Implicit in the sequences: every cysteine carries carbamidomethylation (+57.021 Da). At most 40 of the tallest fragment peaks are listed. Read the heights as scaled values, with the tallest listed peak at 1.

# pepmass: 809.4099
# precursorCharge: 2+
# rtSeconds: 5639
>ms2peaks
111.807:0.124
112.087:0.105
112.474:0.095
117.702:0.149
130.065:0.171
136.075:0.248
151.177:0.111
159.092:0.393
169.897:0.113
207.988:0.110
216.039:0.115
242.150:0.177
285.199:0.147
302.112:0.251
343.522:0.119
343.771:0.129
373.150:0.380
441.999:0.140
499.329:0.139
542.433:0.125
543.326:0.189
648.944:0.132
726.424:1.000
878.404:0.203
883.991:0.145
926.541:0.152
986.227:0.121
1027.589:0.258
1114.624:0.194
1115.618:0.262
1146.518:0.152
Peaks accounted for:
112.09  imm. R-NH3
159.09  imm. W
302.11  b2
373.15  b3
726.42  y6
926.54  y8
1027.59  y9
1114.62  y10
1115.62  y10+i
Shortlist: {"WDAMSTSIPQVVQR": 0.90}
Chemical formula: C70H112N20O22S
Explained intensity: 49%
Cleavages seen: 6 of 13
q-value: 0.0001
Precursor neutral mass: 1616.805 Da
Stretches of unproven order: W1-D2, S7-I8, P9-R14

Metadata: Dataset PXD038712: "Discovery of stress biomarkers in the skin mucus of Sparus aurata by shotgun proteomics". The sample originates from Sparus aurata. Experimental condition: material: skin mucus; treatment: hypoxia. Digestion of the proteins employed trypsin. Acquisition instrument: Q Exactive.